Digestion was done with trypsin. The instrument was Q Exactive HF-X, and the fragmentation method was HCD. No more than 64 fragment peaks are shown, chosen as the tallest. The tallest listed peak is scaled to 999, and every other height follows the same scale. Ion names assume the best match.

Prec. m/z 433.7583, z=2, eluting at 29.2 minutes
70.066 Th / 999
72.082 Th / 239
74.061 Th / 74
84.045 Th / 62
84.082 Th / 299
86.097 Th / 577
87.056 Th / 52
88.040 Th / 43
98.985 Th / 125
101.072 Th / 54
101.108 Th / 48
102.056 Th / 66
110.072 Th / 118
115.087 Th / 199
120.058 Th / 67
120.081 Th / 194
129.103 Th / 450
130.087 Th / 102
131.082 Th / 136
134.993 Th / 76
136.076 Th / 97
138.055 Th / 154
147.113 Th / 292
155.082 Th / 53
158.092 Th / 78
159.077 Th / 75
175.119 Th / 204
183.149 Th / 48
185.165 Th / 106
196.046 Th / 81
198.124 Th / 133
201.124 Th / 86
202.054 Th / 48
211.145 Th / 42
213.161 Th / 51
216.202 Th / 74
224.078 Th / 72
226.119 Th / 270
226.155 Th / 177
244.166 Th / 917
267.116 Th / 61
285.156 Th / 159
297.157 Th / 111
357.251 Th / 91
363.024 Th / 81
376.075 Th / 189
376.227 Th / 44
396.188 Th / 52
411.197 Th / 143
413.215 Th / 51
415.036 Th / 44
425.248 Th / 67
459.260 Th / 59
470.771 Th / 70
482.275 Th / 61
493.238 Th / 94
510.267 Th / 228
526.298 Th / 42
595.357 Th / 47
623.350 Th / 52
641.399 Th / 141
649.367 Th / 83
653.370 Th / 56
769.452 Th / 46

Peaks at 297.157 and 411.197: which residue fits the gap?
Spacing 114.040 -> asparagine (N), residue mass 114.043.

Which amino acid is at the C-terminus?
Lysine, written K.

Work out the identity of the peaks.
147.113 [y1 +K] | 244.166 [y2 +P] | 357.251 [y3 +L] | 641.399 [y6 +ANV] | 769.452 [y7 +Q] | 226.119 [b2 +PQ] | 297.157 [b3 +A] | 411.197 [b4 +N] | 510.267 [b5 +V] | 623.350 [b6 +L] | 129.103 [y1-H2O] | 130.087 [y1-NH3] | 226.155 [y2-H2O] | 493.238 [b5-NH3] | 198.124 [a2] | 482.275 [a5] | 595.357 [a6] | 425.248 [p-NH3++] | 183.149 [internal LP-CO] | 185.165 [internal VL-CO] | 211.145 [internal LP] | 213.161 [internal VL] | 285.156 [internal ANV] | 413.215 [internal QANV] | 70.066 [immonium P] | 72.082 [immonium V] | 84.045 [immonium Q-NH3] | 84.082 [immonium K-NH3] | 86.097 [immonium L/I] | 87.056 [immonium N] | 101.072 [immonium Q] | 101.108 [immonium K]

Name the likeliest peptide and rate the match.
1) PQANVLPK: firm, 99%